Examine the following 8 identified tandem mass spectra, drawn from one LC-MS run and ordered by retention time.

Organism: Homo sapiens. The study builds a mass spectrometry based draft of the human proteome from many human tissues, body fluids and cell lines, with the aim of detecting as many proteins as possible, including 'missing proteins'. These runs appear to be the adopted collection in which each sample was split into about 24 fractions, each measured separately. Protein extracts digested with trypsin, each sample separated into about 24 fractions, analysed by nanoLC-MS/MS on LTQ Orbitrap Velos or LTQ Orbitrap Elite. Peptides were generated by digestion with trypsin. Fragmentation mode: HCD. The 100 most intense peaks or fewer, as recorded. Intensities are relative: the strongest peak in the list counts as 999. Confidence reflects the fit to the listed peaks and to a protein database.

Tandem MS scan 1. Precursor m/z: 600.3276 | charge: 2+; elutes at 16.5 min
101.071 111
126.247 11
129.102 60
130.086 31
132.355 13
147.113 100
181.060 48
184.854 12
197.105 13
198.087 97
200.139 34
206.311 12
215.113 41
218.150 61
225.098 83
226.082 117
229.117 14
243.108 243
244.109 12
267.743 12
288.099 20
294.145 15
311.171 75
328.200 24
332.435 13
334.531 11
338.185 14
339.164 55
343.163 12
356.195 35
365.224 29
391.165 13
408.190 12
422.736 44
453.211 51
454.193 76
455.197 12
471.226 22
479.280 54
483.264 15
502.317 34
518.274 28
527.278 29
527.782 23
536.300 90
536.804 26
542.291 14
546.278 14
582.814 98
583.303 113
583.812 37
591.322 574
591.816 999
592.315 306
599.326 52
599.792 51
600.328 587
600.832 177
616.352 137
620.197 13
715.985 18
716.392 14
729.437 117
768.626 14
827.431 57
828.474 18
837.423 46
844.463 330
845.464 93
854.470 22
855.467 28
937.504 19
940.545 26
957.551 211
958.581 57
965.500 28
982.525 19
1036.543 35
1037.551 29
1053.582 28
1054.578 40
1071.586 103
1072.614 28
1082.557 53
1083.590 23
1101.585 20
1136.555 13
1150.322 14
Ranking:
- QNIDINRQAK, 0.99
Elemental formula: C49H86N18O17 | Backbone bonds with an ion: 8 of 9 | Taxon: Homo sapiens
Peak assignments:
ion	m/z
y1	147.113
y2	218.150
y4	502.317
y5	616.352
y6	729.437
y6++	365.224
y7	844.463
y7++	422.736
y8	957.551
y8++	479.280
y9	1071.586
y9++	536.300
b2	243.108
b3	356.195
b4	471.226
b8	982.525
b9++	527.278
y1-H2O	129.102
y1-NH3	130.086
y2-H2O	200.139
y7-NH3	827.431
y9-H2O	1053.582
y9-NH3	1054.578
b2-H2O	225.098
b2-NH3	226.082
b3-H2O	338.185
b3-NH3	339.164
b4-H2O	453.211
b4-NH3	454.193
b7-NH3	837.423
b8-NH3	965.500
b9-H2O++	518.274
a1	101.071
a2	215.113
a3	328.200
p-H2O++	591.322
p-NH3++	591.816
p++	600.328
int ID	229.117
int NID	343.163
b4-NH3 iso1	455.197
b9++ iso1	527.782
y9++ iso1	536.804
p-NH3++ iso1	592.315
p++ iso1	600.832
y7 iso1	845.464

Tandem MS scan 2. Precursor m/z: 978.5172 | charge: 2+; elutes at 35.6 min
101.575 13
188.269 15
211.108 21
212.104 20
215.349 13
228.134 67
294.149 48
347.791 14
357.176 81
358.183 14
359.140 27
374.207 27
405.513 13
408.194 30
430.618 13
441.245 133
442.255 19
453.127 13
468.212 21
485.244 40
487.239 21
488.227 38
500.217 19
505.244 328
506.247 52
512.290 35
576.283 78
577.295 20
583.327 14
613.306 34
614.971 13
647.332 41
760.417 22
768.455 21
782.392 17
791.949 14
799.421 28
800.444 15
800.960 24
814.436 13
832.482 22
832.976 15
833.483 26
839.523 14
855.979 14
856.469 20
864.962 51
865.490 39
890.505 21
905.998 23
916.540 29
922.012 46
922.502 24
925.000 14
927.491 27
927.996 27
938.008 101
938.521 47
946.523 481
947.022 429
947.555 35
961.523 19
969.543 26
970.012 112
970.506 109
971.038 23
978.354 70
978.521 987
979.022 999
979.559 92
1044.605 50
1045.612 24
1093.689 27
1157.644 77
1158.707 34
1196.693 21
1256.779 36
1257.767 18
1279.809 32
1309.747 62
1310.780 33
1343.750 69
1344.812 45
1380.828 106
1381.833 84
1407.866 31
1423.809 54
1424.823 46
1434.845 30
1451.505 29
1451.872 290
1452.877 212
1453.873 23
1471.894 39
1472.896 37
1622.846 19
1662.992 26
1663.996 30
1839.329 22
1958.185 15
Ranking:
- LNEQQSVLQRIAAPNM(ox)K, 0.99
Elemental formula: C82H142N26O27S | Backbone bonds with an ion: 11 of 16 | Taxon: Homo sapiens
Peak assignments:
ion	m/z
y2	294.149
y3	408.194
y4	505.244
y5	576.283
y6	647.332
y7	760.417
y10	1157.644
y12	1343.750
y14++	800.444
y15++	864.962
b2	228.134
b3	357.176
b4	485.244
b5	613.306
b11	1309.747
y4-CH4SO	441.245
y4-H2O	487.239
y4-NH3	488.227
y6-CH4SO	583.327
b2-NH3	211.108
b4-NH3	468.212
p-CH4SO++	946.523
p-NH3++	970.012
p++	978.521
int PNM(ox)	359.140
b3 iso1	358.183
y4 iso1	506.247
p-CH4SO++ iso1	947.022
p-NH3++ iso1	970.506
p++ iso1	979.022

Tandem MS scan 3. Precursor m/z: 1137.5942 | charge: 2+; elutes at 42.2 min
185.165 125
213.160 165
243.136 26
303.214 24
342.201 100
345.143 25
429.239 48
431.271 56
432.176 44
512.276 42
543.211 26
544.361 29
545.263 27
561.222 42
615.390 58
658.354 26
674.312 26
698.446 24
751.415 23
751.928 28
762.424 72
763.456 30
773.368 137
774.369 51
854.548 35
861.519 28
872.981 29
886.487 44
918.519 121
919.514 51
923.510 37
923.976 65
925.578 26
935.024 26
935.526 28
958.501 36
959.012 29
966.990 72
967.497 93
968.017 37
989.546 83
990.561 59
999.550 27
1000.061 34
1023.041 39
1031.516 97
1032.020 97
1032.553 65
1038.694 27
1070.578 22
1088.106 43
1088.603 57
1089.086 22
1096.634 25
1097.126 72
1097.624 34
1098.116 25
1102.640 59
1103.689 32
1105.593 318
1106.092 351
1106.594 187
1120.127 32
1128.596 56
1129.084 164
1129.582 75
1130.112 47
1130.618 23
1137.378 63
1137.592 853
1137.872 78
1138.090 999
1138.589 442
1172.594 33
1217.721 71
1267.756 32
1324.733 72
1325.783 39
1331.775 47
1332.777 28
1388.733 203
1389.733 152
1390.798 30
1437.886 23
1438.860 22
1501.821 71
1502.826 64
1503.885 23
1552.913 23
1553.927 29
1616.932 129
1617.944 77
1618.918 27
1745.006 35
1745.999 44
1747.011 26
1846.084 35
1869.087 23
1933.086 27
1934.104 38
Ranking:
- VIESTQDLGNDLAGVM(ox)ALQRK, 0.99
Elemental formula: C95H164N28O34S | Backbone bonds with an ion: 13 of 20 | Taxon: Homo sapiens
Peak assignments:
ion	m/z
y2	303.214
y3	431.271
y4	544.361
y5	615.390
y6	762.424
y8	918.519
y9	989.546
y10	1102.640
y13	1388.733
y14	1501.821
y14++	751.415
y18++	966.990
y19++	1031.516
b2	213.160
b3	342.201
b4	429.239
b7	773.368
y13-CH4SO	1324.733
b5-H2O	512.276
a2	185.165
p-CH4SO++	1105.593
p-H2O++	1128.596
p-NH3++	1129.084
p++	1137.592
int IE	243.136
int TQD	345.143
int STQD	432.176
b7 iso1	774.369
y18++ iso1	967.497
y19++ iso1	1032.020
p-CH4SO++ iso1	1106.092
p-CH4SO++ iso2	1106.594
p-NH3++ iso1	1129.582
p++ iso1	1138.090
p++ iso2	1138.589
y13 iso1	1389.733
y14 iso1	1502.826

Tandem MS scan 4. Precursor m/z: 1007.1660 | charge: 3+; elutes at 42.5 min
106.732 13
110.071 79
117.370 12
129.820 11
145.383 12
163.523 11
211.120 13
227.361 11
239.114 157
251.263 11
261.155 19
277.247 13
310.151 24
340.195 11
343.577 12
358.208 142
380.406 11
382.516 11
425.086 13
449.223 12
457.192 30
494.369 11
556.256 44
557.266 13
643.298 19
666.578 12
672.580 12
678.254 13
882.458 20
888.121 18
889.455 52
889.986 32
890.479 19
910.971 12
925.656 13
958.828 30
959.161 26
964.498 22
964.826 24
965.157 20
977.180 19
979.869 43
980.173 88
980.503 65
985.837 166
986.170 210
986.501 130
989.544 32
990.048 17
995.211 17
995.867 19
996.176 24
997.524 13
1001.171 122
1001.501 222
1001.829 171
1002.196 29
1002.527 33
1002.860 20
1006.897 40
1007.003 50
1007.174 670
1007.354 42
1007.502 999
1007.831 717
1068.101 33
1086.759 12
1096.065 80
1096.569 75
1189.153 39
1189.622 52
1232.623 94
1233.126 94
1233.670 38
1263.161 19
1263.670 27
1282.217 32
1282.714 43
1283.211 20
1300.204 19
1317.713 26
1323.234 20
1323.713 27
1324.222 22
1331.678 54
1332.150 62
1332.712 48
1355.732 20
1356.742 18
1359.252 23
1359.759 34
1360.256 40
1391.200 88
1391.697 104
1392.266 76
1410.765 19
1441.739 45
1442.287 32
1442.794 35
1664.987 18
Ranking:
- HTAM(ox)VSWGGVSIPNSPFRVNVGAGSHPNK, 0.90
Elemental formula: C132H203N41O39S | Backbone bonds with an ion: 10 of 28 | Taxon: Homo sapiens
Peak assignments:
ion	m/z
y2	261.155
y3	358.208
y17++	889.455
y22++	1096.065
y24++	1232.623
y27++	1391.200
y28++	1441.739
b2	239.114
b3	310.151
b4	457.192
b5	556.256
b6	643.298
a2	211.120
p-CH4SO+++	985.837
p-H2O+++	1001.171
p+++	1007.174
immonium H	110.071
p-CH4SO+++ iso1	986.170
p-CH4SO+++ iso2	986.501
p-H2O+++ iso1	1001.501
p-H2O+++ iso2	1001.829
p+++ iso1	1007.502
p+++ iso2	1007.831
y22++ iso1	1096.569
y24++ iso1	1233.126
y27++ iso1	1391.697

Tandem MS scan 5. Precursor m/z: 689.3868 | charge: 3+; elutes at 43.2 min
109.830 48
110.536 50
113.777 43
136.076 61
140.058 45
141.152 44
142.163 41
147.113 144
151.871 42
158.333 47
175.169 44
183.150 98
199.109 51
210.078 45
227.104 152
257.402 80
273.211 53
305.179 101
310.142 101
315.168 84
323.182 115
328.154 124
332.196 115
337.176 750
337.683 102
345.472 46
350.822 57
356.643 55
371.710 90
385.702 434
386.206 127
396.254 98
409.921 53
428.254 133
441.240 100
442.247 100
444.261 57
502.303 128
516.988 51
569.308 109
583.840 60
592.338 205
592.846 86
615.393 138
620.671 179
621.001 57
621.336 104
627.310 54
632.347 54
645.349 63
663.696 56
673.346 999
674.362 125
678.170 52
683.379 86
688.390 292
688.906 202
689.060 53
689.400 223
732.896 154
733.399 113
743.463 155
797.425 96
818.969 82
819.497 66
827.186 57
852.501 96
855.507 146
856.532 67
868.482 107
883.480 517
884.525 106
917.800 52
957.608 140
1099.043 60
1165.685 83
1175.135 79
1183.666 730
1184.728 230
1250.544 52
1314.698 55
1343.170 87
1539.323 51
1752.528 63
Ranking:
- M(ox)LARGQPLPETLQLAVQGK, 0.90
Elemental formula: C90H156N26O27S | Backbone bonds with an ion: 8 of 18 | Taxon: Homo sapiens
Peak assignments:
ion	m/z
y1	147.113
y3	332.196
y5	502.303
y6	615.393
y8	856.532
y11	1183.666
y11++	592.338
b6	673.346
b6++	337.176
b7++	385.702
b8	883.480
b8++	442.247
y3-NH3	315.168
a6	645.349
p-H2O+++	683.379
int PE-CO	199.109
int PE	227.104
int PET-H2O	310.142
int PET	328.154
b7++ iso1	386.206

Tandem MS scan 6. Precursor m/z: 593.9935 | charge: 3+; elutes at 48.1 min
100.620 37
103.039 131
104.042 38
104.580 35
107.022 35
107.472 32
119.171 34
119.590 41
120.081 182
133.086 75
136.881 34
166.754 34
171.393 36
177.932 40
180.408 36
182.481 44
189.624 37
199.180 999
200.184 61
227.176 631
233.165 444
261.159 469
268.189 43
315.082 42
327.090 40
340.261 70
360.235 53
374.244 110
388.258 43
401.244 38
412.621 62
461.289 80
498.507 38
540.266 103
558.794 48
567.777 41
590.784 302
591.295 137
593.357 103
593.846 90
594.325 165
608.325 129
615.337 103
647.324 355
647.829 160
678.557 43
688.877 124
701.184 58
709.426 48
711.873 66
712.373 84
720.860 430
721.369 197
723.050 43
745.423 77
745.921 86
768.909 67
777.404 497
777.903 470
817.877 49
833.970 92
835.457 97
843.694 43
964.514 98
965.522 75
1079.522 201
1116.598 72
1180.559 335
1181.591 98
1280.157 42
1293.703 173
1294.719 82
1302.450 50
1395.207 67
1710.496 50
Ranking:
- LILFLTDENIM(ox)TRGK, 0.99
Elemental formula: C79H134N20O24S | Backbone bonds with an ion: 9 of 14 | Taxon: Homo sapiens
Peak assignments:
ion	m/z
y3	360.235
y4	461.289
y5	608.325
y7	835.457
y9	1079.522
y9++	540.266
y10	1180.559
y10++	590.784
y11++	647.324
y12++	720.860
y13++	777.404
b2	227.176
b3	340.261
y5-NH3	591.295
a2	199.180
int LF-CO	233.165
int LF	261.159
int ILF	374.244
immonium F	120.081
a2 iso1	200.184
y11++ iso1	647.829
y13++ iso1	777.903

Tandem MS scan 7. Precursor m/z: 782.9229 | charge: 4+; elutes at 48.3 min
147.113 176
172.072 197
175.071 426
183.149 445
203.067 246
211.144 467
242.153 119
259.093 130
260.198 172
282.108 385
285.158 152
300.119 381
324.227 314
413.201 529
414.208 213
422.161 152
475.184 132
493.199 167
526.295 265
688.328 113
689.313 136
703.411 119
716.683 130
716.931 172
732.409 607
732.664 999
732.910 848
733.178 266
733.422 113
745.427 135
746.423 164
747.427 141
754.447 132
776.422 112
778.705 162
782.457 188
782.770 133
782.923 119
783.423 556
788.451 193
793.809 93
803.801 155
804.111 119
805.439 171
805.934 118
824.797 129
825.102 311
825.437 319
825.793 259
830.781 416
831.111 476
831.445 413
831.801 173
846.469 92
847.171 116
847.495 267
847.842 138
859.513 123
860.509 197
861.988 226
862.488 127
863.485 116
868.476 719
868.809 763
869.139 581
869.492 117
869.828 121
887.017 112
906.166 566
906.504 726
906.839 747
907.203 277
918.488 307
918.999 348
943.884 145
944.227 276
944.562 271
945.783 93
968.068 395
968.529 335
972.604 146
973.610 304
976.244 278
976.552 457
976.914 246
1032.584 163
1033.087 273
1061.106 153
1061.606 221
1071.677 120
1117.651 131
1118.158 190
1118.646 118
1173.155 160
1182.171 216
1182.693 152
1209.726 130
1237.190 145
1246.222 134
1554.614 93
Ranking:
- DSPLLLQQISAM(ox)RLHISQLQHENSILK, 0.90
Elemental formula: C136H230N40O42S | Backbone bonds with an ion: 9 of 26 | Taxon: Homo sapiens
Peak assignments:
ion	m/z
y1	147.113
y2	260.198
y6	703.411
y8	968.529
y21+++	830.781
y22+++	868.476
y23+++	906.166
y24+++	943.884
b2	203.067
b3	300.119
b4	413.201
b5	526.295
b3-H2O	282.108
a2	175.071
int PLL	324.227
b4 iso1	414.208
y21+++ iso1	831.111
y21+++ iso2	831.445
y22+++ iso1	868.809
y22+++ iso2	869.139
y23+++ iso1	906.504
y23+++ iso2	906.839
y24+++ iso1	944.227
y24+++ iso2	944.562

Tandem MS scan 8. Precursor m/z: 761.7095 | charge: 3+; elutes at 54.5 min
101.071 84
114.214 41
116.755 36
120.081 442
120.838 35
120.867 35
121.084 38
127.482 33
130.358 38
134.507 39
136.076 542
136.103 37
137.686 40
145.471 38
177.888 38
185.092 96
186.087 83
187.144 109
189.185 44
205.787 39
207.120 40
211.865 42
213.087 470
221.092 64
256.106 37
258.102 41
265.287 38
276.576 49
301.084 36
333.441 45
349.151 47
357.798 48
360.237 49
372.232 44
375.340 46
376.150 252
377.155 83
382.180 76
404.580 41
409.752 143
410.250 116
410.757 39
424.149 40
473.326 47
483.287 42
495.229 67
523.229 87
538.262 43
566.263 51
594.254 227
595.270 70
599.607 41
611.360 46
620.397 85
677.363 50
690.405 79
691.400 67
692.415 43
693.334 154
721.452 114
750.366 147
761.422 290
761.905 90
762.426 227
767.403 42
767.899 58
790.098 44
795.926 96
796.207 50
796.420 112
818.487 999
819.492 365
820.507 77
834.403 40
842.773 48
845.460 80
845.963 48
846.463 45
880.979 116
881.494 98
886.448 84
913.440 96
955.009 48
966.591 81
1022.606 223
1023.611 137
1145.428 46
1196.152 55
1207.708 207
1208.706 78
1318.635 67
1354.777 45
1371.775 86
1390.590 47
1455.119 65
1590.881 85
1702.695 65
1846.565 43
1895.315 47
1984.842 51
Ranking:
- PDYFAVGYYGQGFPTFLRGK, 0.99
Elemental formula: C111H151N25O28 | Backbone bonds with an ion: 13 of 19 | Taxon: Homo sapiens
Peak assignments:
ion	m/z
y3	360.237
y4	473.326
y5	620.397
y6	721.452
y7	818.487
y7++	409.752
y8++	483.287
y9	1022.606
y13++	767.403
y14++	795.926
y15++	845.460
y16++	880.979
b2	213.087
b3	376.150
b4	523.229
b5	594.254
b6	693.334
b7	750.366
y12-NH3++	677.363
a2	185.092
a4	495.229
a5	566.263
int GQ	186.087
int YGQ	349.151
int YFA	382.180
immonium Q	101.071
immonium F	120.081
immonium Y	136.076
immonium F iso1	121.084
b3 iso1	377.155
y7++ iso1	410.250
y13++ iso1	767.899
y7 iso1	819.492
y15++ iso1	845.963
y15++ iso2	846.463
y9 iso1	1023.611